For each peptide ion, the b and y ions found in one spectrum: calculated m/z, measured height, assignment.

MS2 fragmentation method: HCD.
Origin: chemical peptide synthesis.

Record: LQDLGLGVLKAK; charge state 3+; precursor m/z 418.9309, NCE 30
x: 147.113 ab: 19 label: y1
x: 218.150 ab: 26 label: y2
x: 230.168 ab: 4 label: y4++
x: 242.150 ab: 25 label: b2
x: 279.702 ab: 4 label: y5++
x: 308.213 ab: 14 label: y6++
x: 346.245 ab: 28 label: y3
x: 357.177 ab: 18 label: b3
x: 364.755 ab: 8 label: y7++
x: 393.266 ab: 18 label: y8++
x: 449.808 ab: 11 label: y9++
x: 459.329 ab: 56 label: y4
x: 507.321 ab: 27 label: y10++
x: 527.282 ab: 13 label: b5
x: 558.397 ab: 13 label: y5
x: 571.351 ab: 12 label: y11++
x: 615.419 ab: 100 label: y6
x: 697.388 ab: 4 label: b7
x: 728.503 ab: 14 label: y7
x: 785.524 ab: 56 label: y8
x: 898.608 ab: 8 label: y9
x: 1013.635 ab: 4 label: y10

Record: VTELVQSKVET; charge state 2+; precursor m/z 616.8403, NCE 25
x: 120.066 ab: 32 label: y1
x: 201.123 ab: 47 label: b2
x: 249.108 ab: 23 label: y2
x: 330.166 ab: 51 label: b3
x: 346.185 ab: 1 label: y6++
x: 348.177 ab: 7 label: y3
x: 395.719 ab: 4 label: y7++
x: 443.250 ab: 96 label: b4
x: 443.256 ab: 96 label: b8++
x: 452.261 ab: 3 label: y8++
x: 476.271 ab: 16 label: y4
x: 492.790 ab: 13 label: b9++
x: 516.782 ab: 11 label: y9++
x: 542.318 ab: 47 label: b5
x: 557.311 ab: 40 label: b10++
x: 563.304 ab: 48 label: y5
x: 567.306 ab: 10 label: y10++
x: 670.377 ab: 18 label: b6
x: 691.362 ab: 100 label: y6
x: 757.409 ab: 11 label: b7
x: 790.430 ab: 93 label: y7
x: 885.504 ab: 40 label: b8
x: 903.515 ab: 42 label: y8
x: 984.572 ab: 83 label: b9
x: 1032.557 ab: 58 label: y9
x: 1113.615 ab: 46 label: b10
x: 1133.605 ab: 15 label: y10

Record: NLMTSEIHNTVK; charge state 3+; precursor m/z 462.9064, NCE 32
x: 147.113 ab: 72 label: y1
x: 228.134 ab: 45 label: b2
x: 246.181 ab: 18 label: y2
x: 299.669 ab: 17 label: y5++
x: 347.229 ab: 12 label: y3
x: 356.211 ab: 23 label: y6++
x: 359.175 ab: 14 label: b3
x: 420.732 ab: 11 label: y7++
x: 460.222 ab: 5 label: b4
x: 461.272 ab: 60 label: y4
x: 464.248 ab: 69 label: y8++
x: 514.772 ab: 68 label: y9++
x: 580.292 ab: 30 label: y10++
x: 598.331 ab: 100 label: y5
x: 711.415 ab: 59 label: y6
x: 840.457 ab: 38 label: y7
x: 927.489 ab: 72 label: y8
x: 1028.537 ab: 39 label: y9

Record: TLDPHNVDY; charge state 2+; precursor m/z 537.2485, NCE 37
x: 182.081 ab: 100 label: y1
x: 215.139 ab: 77 label: b2
x: 297.108 ab: 39 label: y2
x: 330.166 ab: 25 label: b3
x: 339.664 ab: 3 label: b6++
x: 396.177 ab: 2 label: y3
x: 510.219 ab: 7 label: y4
x: 647.278 ab: 77 label: y5
x: 744.331 ab: 95 label: y6
x: 777.389 ab: 6 label: b7
x: 859.358 ab: 8 label: y7
x: 892.416 ab: 10 label: b8

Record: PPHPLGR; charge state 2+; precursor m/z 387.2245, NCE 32
x: 175.119 ab: 7 label: y1
x: 195.113 ab: 4 label: b2
x: 221.642 ab: 7 label: y4++
x: 232.140 ab: 2 label: y2
x: 290.172 ab: 25 label: y5++
x: 332.172 ab: 2 label: b3
x: 338.698 ab: 12 label: y6++
x: 442.277 ab: 100 label: y4
x: 579.336 ab: 16 label: y5
x: 676.389 ab: 24 label: y6

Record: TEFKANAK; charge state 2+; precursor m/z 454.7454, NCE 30
x: 147.113 ab: 42 label: y1
x: 218.150 ab: 11 label: y2
x: 231.098 ab: 76 label: b2
x: 332.193 ab: 9 label: y3
x: 339.700 ab: 31 label: y6++
x: 403.230 ab: 39 label: y4
x: 506.261 ab: 6 label: b4
x: 531.325 ab: 30 label: y5
x: 678.393 ab: 100 label: y6
x: 807.436 ab: 9 label: y7

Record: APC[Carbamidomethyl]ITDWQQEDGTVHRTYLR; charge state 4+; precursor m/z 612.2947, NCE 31
x: 169.097 ab: 6 label: b2
x: 175.119 ab: 14 label: y1
x: 329.128 ab: 15 label: b3
x: 423.241 ab: 3 label: y6++
x: 442.212 ab: 16 label: b4
x: 472.775 ab: 5 label: y7++
x: 543.260 ab: 9 label: b5
x: 551.809 ab: 75 label: y9++
x: 552.314 ab: 39 label: y4
x: 609.323 ab: 66 label: y10++
x: 658.286 ab: 45 label: b6
x: 673.844 ab: 92 label: y11++
x: 737.873 ab: 100 label: y12++
x: 801.903 ab: 12 label: y13++
x: 844.366 ab: 13 label: b7
x: 972.424 ab: 6 label: b8

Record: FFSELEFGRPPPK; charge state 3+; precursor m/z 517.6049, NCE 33
x: 147.113 ab: 5 label: y1
x: 244.166 ab: 14 label: y2
x: 295.144 ab: 26 label: b2
x: 341.218 ab: 22 label: y3
x: 382.176 ab: 4 label: b3
x: 399.735 ab: 13 label: y7++
x: 438.271 ab: 59 label: y4
x: 464.256 ab: 16 label: y8++
x: 511.219 ab: 1 label: b4
x: 520.798 ab: 41 label: y9++
x: 557.272 ab: 2 label: b9++
x: 585.319 ab: 16 label: y10++
x: 594.372 ab: 8 label: y5
x: 628.835 ab: 78 label: y11++
x: 651.394 ab: 62 label: y6
x: 702.370 ab: 25 label: y12++
x: 798.462 ab: 100 label: y7
x: 927.505 ab: 81 label: y8
x: 1040.589 ab: 38 label: y9
x: 1169.631 ab: 4 label: y10
x: 1256.663 ab: 1 label: y11

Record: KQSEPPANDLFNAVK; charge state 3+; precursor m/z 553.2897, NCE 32
x: 147.113 ab: 16 label: y1
x: 237.121 ab: 2 label: b4++
x: 246.181 ab: 12 label: y2
x: 257.161 ab: 6 label: b2
x: 285.648 ab: 18 label: b5++
x: 289.668 ab: 1 label: y5++
x: 317.218 ab: 12 label: y3
x: 334.174 ab: 10 label: b6++
x: 344.193 ab: 4 label: b3
x: 346.211 ab: 2 label: y6++
x: 369.693 ab: 4 label: b7++
x: 403.724 ab: 1 label: y7++
x: 426.714 ab: 3 label: b8++
x: 431.261 ab: 26 label: y4
x: 460.745 ab: 1 label: y8++
x: 473.235 ab: 84 label: b4
x: 484.228 ab: 8 label: b9++
x: 540.770 ab: 1 label: b10++
x: 544.790 ab: 6 label: y10++
x: 570.288 ab: 100 label: b5
x: 578.330 ab: 88 label: y5
x: 593.317 ab: 19 label: y11++
x: 614.304 ab: 1 label: b11++
x: 667.341 ab: 1 label: b6
x: 671.325 ab: 1 label: b12++
x: 691.414 ab: 32 label: y6
x: 706.844 ab: 1 label: b13++
x: 738.378 ab: 29 label: b7
x: 756.378 ab: 1 label: b14++
x: 806.441 ab: 26 label: y7
x: 852.421 ab: 2 label: b8
x: 920.484 ab: 31 label: y8
x: 967.448 ab: 16 label: b9
x: 991.521 ab: 10 label: y9
x: 1080.532 ab: 2 label: b10
x: 1088.573 ab: 4 label: y10
x: 1185.626 ab: 1 label: y11

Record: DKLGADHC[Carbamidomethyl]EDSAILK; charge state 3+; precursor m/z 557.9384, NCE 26
x: 147.113 ab: 9 label: y1
x: 244.129 ab: 16 label: b2
x: 260.197 ab: 9 label: y2
x: 357.213 ab: 10 label: b3
x: 369.182 ab: 4 label: b7++
x: 373.281 ab: 1 label: y3
x: 414.235 ab: 1 label: b4
x: 449.198 ab: 2 label: b8++
x: 468.229 ab: 4 label: y8++
x: 485.272 ab: 1 label: b5
x: 513.719 ab: 2 label: b9++
x: 531.350 ab: 4 label: y5
x: 536.758 ab: 10 label: y9++
x: 571.233 ab: 4 label: b10++
x: 594.272 ab: 4 label: y10++
x: 600.299 ab: 4 label: b6
x: 614.749 ab: 1 label: b11++
x: 629.790 ab: 5 label: y11++
x: 646.377 ab: 4 label: y6
x: 650.267 ab: 14 label: b12++
x: 658.301 ab: 68 label: y12++
x: 706.809 ab: 9 label: b13++
x: 714.843 ab: 100 label: y13++
x: 737.358 ab: 3 label: b7
x: 763.351 ab: 2 label: b14++
x: 775.420 ab: 6 label: y7
x: 935.450 ab: 8 label: y8
x: 1072.509 ab: 1 label: y9
x: 1299.527 ab: 1 label: b12

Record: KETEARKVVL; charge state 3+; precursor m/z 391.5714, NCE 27
x: 132.102 ab: 73 label: y1
x: 231.170 ab: 21 label: y2
x: 258.145 ab: 4 label: b2
x: 343.240 ab: 60 label: y6++
x: 358.190 ab: 2 label: b6++
x: 359.193 ab: 2 label: b3
x: 422.238 ab: 9 label: b7++
x: 458.285 ab: 50 label: y8++
x: 471.772 ab: 42 label: b8++
x: 488.235 ab: 8 label: b4
x: 521.306 ab: 72 label: b9++
x: 522.806 ab: 100 label: y9++
x: 614.435 ab: 1 label: y5
x: 685.472 ab: 2 label: y6
x: 715.373 ab: 5 label: b6
x: 843.468 ab: 2 label: b7
x: 942.537 ab: 2 label: b8

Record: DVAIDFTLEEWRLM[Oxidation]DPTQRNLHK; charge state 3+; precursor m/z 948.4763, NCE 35
x: 147.113 ab: 11 label: y1
x: 215.103 ab: 100 label: b2
x: 284.172 ab: 5 label: y2
x: 286.140 ab: 87 label: b3
x: 399.224 ab: 6 label: b4
x: 497.283 ab: 9 label: y8++
x: 514.251 ab: 3 label: b5
x: 762.907 ab: 2 label: y12++
x: 795.458 ab: 3 label: y6
x: 855.946 ab: 4 label: y13++
x: 875.451 ab: 2 label: b8
x: 920.468 ab: 4 label: y14++
x: 984.989 ab: 4 label: y15++
x: 993.559 ab: 66 label: y8
x: 1041.531 ab: 5 label: y16++
x: 1092.055 ab: 6 label: y17++
x: 1165.589 ab: 6 label: y18++
x: 1223.103 ab: 6 label: y19++
x: 1224.087 ab: 12 label: b20++
x: 1280.629 ab: 5 label: b21++